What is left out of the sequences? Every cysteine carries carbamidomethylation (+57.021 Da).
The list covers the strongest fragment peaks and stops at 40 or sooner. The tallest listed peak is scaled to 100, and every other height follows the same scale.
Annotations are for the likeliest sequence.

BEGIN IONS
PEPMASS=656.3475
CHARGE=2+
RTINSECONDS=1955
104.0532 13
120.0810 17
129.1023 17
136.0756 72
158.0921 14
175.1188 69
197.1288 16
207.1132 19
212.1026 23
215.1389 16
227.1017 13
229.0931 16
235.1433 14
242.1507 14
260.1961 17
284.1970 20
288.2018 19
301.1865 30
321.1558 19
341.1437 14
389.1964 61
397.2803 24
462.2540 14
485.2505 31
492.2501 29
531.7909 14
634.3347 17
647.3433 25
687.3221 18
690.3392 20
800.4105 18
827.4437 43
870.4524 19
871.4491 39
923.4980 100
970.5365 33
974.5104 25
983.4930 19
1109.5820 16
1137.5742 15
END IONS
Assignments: {"175.1188": "y1", "485.2505": "y3", "923.4980": "y7", "462.2540": "y7++", "389.1964": "b3", "827.4437": "b7", "974.5104": "b8", "1137.5742": "b9", "158.0921": "y1-NH3", "321.1558": "y2-NH3", "531.7909": "y8-NH3++", "1109.5820": "a9", "647.3433": "parent-H2O++", "197.1288": "int. PV", "104.0532": "imm(M)", "120.0810": "imm(F)", "136.0756": "imm(Y)"}
Top hit: MTRPVIEFYR
Match probability: 90%
Other contenders: none in contention
Modified residues: none
Formula: C60H94N16O15S
Calculated mass: 1310.6805 Da
Explained intensity: 55%
Bond coverage: 4 of 9
Neutral mass: 1310.680 Da
Stretches of unproven order: M1-R3, P4-E7

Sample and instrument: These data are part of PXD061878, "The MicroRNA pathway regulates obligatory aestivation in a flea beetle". Species of origin: Psylliodes chrysocephalus. Experimental condition: material: whole body, adult females (pool of 4). The proteins underwent trypsin digestion. Mass spectrometer: Q Exactive. Fragmentation method: HCD.